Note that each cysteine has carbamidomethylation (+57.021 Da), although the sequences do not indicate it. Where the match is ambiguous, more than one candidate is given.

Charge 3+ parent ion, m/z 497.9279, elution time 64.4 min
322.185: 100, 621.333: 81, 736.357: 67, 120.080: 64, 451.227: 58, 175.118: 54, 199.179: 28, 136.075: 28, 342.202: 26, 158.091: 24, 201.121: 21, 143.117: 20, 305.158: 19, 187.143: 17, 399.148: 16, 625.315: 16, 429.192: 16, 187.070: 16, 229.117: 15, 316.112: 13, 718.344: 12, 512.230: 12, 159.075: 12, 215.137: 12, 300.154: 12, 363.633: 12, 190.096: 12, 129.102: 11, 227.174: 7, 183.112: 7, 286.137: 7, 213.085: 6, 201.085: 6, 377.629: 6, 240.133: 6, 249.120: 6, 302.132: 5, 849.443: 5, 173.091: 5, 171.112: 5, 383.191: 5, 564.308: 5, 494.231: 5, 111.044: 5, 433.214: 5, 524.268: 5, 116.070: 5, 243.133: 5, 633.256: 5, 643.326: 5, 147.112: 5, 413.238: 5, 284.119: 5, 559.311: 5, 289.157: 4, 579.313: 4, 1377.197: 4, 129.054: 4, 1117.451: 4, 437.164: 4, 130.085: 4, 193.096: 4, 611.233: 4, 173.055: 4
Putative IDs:
1) LLDAETIDGLEFR	high
Mods: none | Elemental formula: C66H106N16O23 | Calculated monoisotopic mass: 1490.7617 Da | Precursor error: +0.1 ppm | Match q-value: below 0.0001 | Measured neutral mass: 1490.762 Da | Stretches of unproven order: E5-T6
Interpreted peaks: 120.080 [imm(F)] | 143.117 [internal GL-CO] | 158.091 [y1-NH3] | 159.075 [internal DA-CO] | 171.112 [internal GL] | 173.055 [internal DG] | 173.091 [internal AE-CO] | 175.118 [y1] | 187.070 [internal DA] | 187.143 [internal TI-CO] | 199.179 [a2] | 201.085 [internal AE] | 201.121 [internal LD-CO] | 215.137 [internal TI] | 227.174 [b2] | 229.117 [internal LD] | 243.133 [internal LE] | 286.137 [internal IDG] | 300.154 [internal LDA] | 302.132 [internal AET] | 305.158 [y2-NH3] | 316.112 [internal DAE] | 322.185 [y2] | 342.202 [b3] | 413.238 [b4] | 429.192 [internal LDAE] | 433.214 [y3-H2O] | 451.227 [y3] | 524.268 [b5-H2O] | 564.308 [y4] | 621.333 [y5] | 625.315 [b6-H2O] | 643.326 [b6] | 718.344 [y6-H2O] | 736.357 [y6] | 849.443 [y7]

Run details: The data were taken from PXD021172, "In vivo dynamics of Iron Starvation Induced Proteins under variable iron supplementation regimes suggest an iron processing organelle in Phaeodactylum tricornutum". Species of origin: Phaeodactylum tricornutum. Conditions of this sample: material: cells. Enzymatic digestion was performed using trypsin. The data come from Q Exactive Plus.